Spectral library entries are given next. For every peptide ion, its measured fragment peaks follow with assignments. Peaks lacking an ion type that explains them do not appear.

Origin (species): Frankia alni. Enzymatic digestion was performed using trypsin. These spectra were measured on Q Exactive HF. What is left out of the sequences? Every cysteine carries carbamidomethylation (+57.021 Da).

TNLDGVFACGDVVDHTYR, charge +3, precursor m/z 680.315
175.119 34% (y1); 199.071 14% (b2-NH3)
216.098 100% (b2); 272.124 20% (int. DGV)
286.140 8% (int. LDG); 329.183 7% (b3)
338.180 7% (y2); 439.228 13% (y3)
576.288 45% (y4); 611.268 48% (y10(2+))
646.788 24% (y11(2+)); 691.310 30% (y5)
720.322 54% (y12(2+)); 790.384 31% (y6)
798.367 22% (y14(2+)); 855.877 16% (y15(2+))
889.451 21% (y7); 912.425 7% (y16(2+))
1004.479 13% (y8); 1061.498 58% (y9)
1221.533 44% (y10); 1292.568 35% (y11)
1439.639 20% (y12)
P(correct): 99%

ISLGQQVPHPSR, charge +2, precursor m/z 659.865
110.072 4% (imm(H)); 173.129 4% (a2)
175.120 15% (y1); 201.123 7% (b2)
228.135 7% (int. QV); 296.197 5% (b3-H2O)
359.204 34% (y3); 496.256 4% (y4)
559.804 6% (y10(2+)); 593.316 100% (y5)
603.323 7% (y11(2+)); 692.380 16% (y6)
820.438 16% (y7); 948.497 7% (y8)
1005.517 28% (y9); 1118.595 5% (y10)
P(correct): 99%

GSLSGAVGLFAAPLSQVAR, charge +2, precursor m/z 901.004
171.111 3% (int. AV); 175.119 9% (y1)
201.124 5% (int. SL); 216.098 4% (int. SQ)
240.134 6% (b3-H2O); 246.154 3% (y2)
258.142 3% (b3); 297.153 3% (int. SQV-H2O)
315.166 4% (int. SQV); 327.166 5% (b4-H2O)
329.180 3% (int. LSQ); 345.174 4% (b4)
455.224 17% (b6-H2O); 554.294 11% (b7-H2O)
560.317 4% (y5); 572.300 5% (b7)
611.315 5% (b8-H2O); 629.325 3% (b8)
724.400 5% (b9-H2O); 742.408 4% (b9)
770.452 61% (y7); 841.489 40% (y8)
871.458 3% (b10-H2O); 912.527 48% (y9)
1059.595 65% (y10); 1172.681 20% (y11)
1229.701 100% (y12); 1328.769 28% (y13)
1399.811 4% (y14); 1456.830 9% (y15)
1543.874 4% (y16)
P(correct): 99%

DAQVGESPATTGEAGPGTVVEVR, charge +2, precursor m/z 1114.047
175.118 6% (y1); 187.072 12% (b2)
274.187 7% (y2); 315.129 43% (b3)
373.173 4% (int. VGES); 403.229 13% (y3)
414.196 15% (b4); 502.298 13% (y4)
600.263 7% (b6); 601.363 7% (y5)
687.285 12% (b7); 770.901 7% (y16(2+))
856.483 20% (y8); 913.503 32% (y9)
984.546 24% (y10); 1170.619 35% (y12)
1271.674 22% (y13); 1372.720 22% (y14)
1443.755 6% (y15); 1540.792 100% (y16)
1627.802 35% (y17); 1756.865 5% (y18)
1813.898 36% (y19)
P(correct): 99%

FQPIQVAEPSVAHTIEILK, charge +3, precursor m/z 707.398
147.113 20% (y1); 183.149 90% (int. PI-CO)
187.144 10% (y3(2+)); 197.129 11% (int. TI-H2O)
200.139 23% (int. QV-CO); 201.086 13% (int. AE)
211.144 40% (int. PI); 215.139 24% (int. TI)
228.134 17% (int. QV); 242.150 12% (int. IQ)
259.109 34% (b2-NH3); 260.197 13% (y2)
276.134 73% (b2); 299.171 12% (int. QVA)
339.203 100% (int. QPI); 373.280 8% (y3)
428.213 10% (int. QVAE); 438.272 29% (int. PIQV)
509.306 17% (int. PIQVA); 604.356 56% (y11(2+))
615.690 16% (y17(3+)); 638.350 31% (int. PIQVAE)
659.872 9% (y12-H2O(2+)); 660.368 10% (y12-NH3(2+))
704.401 20% (y13(2+)); 716.463 13% (y6)
753.931 14% (y14(2+)); 754.437 14% (y14(2+) iso1)
808.950 18% (y15-H2O(2+)); 809.451 36% (y15-NH3(2+))
817.960 15% (y15(2+)); 853.519 18% (y7)
923.032 20% (y17(2+)); 924.557 20% (y8)
1207.705 100% (y11); 1318.730 8% (y12-H2O)
1336.756 24% (y12); 1407.788 41% (y13)
1506.864 14% (y14)
P(correct): 99%